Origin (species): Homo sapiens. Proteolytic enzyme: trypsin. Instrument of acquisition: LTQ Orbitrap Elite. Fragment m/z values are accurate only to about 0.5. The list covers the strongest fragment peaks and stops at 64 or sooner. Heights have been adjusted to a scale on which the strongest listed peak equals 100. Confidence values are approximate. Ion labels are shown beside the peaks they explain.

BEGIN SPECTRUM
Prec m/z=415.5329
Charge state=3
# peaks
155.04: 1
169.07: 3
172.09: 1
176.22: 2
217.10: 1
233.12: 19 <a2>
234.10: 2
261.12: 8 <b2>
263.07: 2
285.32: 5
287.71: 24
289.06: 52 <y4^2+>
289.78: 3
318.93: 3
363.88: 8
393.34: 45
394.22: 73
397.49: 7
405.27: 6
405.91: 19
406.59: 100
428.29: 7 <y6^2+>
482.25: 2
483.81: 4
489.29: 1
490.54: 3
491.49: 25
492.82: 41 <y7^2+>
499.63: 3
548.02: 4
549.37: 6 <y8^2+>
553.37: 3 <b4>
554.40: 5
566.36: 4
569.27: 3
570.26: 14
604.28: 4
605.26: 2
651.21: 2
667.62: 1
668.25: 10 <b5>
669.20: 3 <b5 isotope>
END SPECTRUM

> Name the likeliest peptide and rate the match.
M[Oxidation]IEYDPER[Label:13C(6)15N(4)]R[Label:13C(6)15N(4)]
Confidence: firm

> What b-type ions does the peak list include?
b2, b4 and b5.

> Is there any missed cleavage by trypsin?
Zero missed sites.

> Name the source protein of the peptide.
H/ACA ribonucleoprotein complex subunit DKC1 (DKC1, O60832), residues 204 to 212.